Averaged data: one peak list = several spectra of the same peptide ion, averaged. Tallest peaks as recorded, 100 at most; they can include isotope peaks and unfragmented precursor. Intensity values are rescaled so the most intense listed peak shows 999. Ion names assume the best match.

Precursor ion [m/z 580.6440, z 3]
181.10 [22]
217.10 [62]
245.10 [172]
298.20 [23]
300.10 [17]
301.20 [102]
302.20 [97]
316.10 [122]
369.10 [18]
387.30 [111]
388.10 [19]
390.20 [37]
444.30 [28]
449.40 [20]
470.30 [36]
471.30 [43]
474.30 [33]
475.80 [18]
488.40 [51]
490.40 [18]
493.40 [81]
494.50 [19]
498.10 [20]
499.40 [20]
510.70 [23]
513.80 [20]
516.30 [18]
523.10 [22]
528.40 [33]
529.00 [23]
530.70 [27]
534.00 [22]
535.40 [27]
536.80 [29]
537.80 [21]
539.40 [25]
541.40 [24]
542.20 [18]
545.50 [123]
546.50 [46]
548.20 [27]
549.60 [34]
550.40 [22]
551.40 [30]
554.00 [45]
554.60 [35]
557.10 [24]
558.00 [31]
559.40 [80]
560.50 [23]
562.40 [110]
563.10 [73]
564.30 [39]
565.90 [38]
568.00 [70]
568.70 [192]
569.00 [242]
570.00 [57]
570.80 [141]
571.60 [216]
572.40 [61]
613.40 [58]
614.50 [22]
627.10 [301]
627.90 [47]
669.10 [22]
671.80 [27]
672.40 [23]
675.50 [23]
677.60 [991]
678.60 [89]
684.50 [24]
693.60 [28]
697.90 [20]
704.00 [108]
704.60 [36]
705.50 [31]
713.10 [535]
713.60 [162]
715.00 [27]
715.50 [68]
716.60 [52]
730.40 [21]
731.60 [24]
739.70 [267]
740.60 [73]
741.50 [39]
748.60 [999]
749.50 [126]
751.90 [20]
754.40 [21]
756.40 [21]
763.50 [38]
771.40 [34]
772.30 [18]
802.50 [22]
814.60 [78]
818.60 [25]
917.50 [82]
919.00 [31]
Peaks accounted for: {"613.40": "y5", "627.10": "y11 2+", "677.60": "y12 2+", "713.10": "y13 2+", "748.60": "y14 2+", "245.10": "b2", "316.10": "b3", "387.30": "b4", "704.00": "y13-H2O 2+", "217.10": "a2", "388.10": "b4 iso1", "614.50": "y5 iso1"}
Rank 1: DEAATVPDSIKPILDR
Certainty: 0.99
Mods: none | Share of listed intensity explained: 44% | Bond coverage: 5 of 15 | Residues whose order the peaks leave open: D1-E2, V6-K11, P12-R16

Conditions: The specimen is from Schizosaccharomyces pombe. How were the ions fragmented? By CID. Fragment m/z values are accurate only to about 0.5.